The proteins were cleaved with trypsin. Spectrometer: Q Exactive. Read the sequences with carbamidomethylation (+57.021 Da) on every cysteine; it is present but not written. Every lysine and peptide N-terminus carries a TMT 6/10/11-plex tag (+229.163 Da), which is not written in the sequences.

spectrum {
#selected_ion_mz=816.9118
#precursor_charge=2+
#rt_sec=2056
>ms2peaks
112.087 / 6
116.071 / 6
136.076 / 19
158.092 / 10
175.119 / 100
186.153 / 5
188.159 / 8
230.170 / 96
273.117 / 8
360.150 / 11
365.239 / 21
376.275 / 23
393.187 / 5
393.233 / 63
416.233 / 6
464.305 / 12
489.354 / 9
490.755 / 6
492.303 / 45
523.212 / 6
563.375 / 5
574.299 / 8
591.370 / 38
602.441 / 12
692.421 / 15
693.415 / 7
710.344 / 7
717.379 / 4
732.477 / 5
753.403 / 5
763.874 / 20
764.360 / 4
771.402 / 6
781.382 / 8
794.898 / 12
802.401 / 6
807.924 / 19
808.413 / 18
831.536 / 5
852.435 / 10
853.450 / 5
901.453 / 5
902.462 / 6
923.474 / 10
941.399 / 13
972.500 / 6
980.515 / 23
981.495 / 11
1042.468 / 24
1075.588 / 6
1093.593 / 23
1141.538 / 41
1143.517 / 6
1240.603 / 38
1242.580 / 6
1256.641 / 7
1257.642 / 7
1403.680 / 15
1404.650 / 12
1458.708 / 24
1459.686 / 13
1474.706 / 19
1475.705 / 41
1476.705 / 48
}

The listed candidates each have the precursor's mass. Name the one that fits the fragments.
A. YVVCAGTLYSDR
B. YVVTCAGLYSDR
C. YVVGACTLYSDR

B, that is, YVVTCAGLYSDR.

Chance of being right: 0.99
Marked peaks: y1 (175.119), y6 (710.344), y7 (781.382), y8 (941.399), y9 (1042.468), y10 (1141.538), y11 (1240.603), b1 (393.233), b2 (492.303), b3 (591.370), b4 (692.421), b5 (852.435), b6 (923.474), b7 (980.515), b8 (1093.593), b9 (1256.641), b11 (1458.708), y1-NH3 (158.092), y2-NH3 (273.117), y3-NH3 (360.150), y4-NH3 (523.212), y7-NH3 (764.360), b8-H2O (1075.588), a1 (365.239), a2 (464.305), a3 (563.375), precursor-H2O²⁺ (807.924), precursor-NH3²⁺ (808.413), imm(R-NH3) (112.087), imm(Y) (136.076), cleaved tag (230.170), b9 isotope (1257.642)
Probable co-eluting peptide: GETGPMVAATLK [z=2] - y1 (376.275), b2 (416.233), b4 (574.299), y5 (732.477), b6 (802.401), b8 (972.500)